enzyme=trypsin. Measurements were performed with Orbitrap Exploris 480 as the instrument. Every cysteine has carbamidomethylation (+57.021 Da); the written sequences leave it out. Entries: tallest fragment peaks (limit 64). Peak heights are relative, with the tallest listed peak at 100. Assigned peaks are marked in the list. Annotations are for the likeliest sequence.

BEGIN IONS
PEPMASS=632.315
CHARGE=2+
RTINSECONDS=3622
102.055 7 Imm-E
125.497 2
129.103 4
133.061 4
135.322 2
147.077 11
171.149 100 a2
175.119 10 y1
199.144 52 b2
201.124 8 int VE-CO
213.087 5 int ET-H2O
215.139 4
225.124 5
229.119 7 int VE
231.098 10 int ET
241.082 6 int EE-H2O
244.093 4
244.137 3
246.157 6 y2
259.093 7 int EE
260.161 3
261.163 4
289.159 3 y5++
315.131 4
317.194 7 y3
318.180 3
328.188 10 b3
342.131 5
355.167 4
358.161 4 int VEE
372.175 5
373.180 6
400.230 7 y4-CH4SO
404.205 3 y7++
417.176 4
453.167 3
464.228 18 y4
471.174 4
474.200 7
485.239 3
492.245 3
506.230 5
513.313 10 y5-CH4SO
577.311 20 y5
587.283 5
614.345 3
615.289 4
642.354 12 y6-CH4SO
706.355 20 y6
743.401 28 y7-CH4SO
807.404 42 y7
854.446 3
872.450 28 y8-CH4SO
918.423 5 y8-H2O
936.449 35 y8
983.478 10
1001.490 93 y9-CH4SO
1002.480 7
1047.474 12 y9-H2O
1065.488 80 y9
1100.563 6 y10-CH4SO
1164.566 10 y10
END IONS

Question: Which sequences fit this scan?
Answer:
1. VVEETELM(+15.99)AAR [very high]

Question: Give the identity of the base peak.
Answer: mz=171.149; ion=a2; description=the first 2 residues (VV), charge 1+, minus CO

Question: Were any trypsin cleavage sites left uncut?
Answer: No site was missed.

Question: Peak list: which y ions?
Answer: y1, y2, y3, y4, y5, y6, y7, y8, y9 and y10.

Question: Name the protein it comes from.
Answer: Small ribosomal subunit protein mS23 (RSM25, P40496), residues 224 to 234.